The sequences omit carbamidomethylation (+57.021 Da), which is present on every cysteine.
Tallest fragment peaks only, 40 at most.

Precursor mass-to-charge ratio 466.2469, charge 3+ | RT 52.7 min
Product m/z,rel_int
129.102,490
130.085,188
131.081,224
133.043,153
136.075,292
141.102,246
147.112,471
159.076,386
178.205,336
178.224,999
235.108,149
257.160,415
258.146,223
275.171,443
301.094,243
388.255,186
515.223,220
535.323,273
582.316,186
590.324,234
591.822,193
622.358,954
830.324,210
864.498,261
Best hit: TGTCLK(gg)SFIQK (confidence 99%)
Modifications: a diglycine remnant of ubiquitin on K6
Elemental formula: C60H101N17O19S
Calculated monoisotopic mass: 1395.7180 Da
Intensity explained: 63%
Bonds covered: 7 of 10
Measured neutral mass: 1395.719 Da
Residues the ladder does not order: T1-G2, T3-L5
Fragment assignments: [(147.11, "y1"), (275.17, "y2"), (388.26, "y3"), (535.32, "y4"), (622.36, "y5"), (864.50, "y6"), (159.08, "b2"), (129.10, "y1-H2O"), (130.09, "y1-NH3"), (257.16, "y2-H2O"), (258.15, "y2-NH3"), (515.22, "b5-H2O"), (131.08, "a2"), (235.11, "internal SF"), (133.04, "immonium C(cam)")]

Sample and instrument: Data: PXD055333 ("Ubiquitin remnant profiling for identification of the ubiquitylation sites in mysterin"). Organism(s): Homo sapiens. Experimental condition: strain: HEK293T; material: cells; genotype: mysterin RING finger mutant (H4014N) overexpression; extract: K-ε-GG ubiquitin remnant peptide enrichment. Digest: trypsin. Spectra were acquired by HCD fragmentation; the instrument was Orbitrap Fusion Lumos.